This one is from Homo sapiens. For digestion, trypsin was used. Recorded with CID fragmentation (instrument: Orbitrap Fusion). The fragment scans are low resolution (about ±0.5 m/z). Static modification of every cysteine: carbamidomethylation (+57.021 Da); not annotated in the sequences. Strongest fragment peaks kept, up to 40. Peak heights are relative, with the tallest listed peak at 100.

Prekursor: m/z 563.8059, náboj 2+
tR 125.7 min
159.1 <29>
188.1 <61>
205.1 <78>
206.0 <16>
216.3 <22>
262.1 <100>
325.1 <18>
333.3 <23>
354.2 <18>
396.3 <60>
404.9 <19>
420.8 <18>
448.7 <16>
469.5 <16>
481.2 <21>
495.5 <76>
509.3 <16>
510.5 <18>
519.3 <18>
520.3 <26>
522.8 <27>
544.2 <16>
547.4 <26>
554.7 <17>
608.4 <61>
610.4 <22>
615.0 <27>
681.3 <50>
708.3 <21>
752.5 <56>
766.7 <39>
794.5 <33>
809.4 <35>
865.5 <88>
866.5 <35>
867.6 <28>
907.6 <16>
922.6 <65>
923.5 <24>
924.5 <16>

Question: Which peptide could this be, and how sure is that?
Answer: IPVQAVWAGW [99%]

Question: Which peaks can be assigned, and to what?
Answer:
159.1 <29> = imm(W)
188.1 <61> = ?
205.1 <78> = y1
206.0 <16> = ?
216.3 <22> = ?
262.1 <100> = y2
325.1 <18> = ?
333.3 <23> = y3
354.2 <18> = ?
396.3 <60> = ?
404.9 <19> = ?
420.8 <18> = ?
448.7 <16> = ?
469.5 <16> = ?
481.2 <21> = ?
495.5 <76> = ?
509.3 <16> = b5
510.5 <18> = ?
519.3 <18> = y4
520.3 <26> = ?
522.8 <27> = ?
544.2 <16> = ?
547.4 <26> = ?
554.7 <17> = p-H2O^2
608.4 <61> = b6
610.4 <22> = ?
615.0 <27> = ?
681.3 <50> = ?
708.3 <21> = ?
752.5 <56> = ?
766.7 <39> = ?
794.5 <33> = b7
809.4 <35> = ?
865.5 <88> = b8
866.5 <35> = b8+i
867.6 <28> = ?
907.6 <16> = ?
922.6 <65> = b9
923.5 <24> = b9+i
924.5 <16> = ?

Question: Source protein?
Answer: Acetyl-CoA carboxylase 1 (ACACA, Q13085), residues 200 to 209; it is shared, with other genes numbering 1.

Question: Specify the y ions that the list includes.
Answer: y1, y2, y3 and y4.

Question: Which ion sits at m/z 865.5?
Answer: Ion: b8. m/z: 865.5. Corresponds to the first 8 residues (IPVQAVWA), charge 1+.

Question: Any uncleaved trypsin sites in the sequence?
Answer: Zero.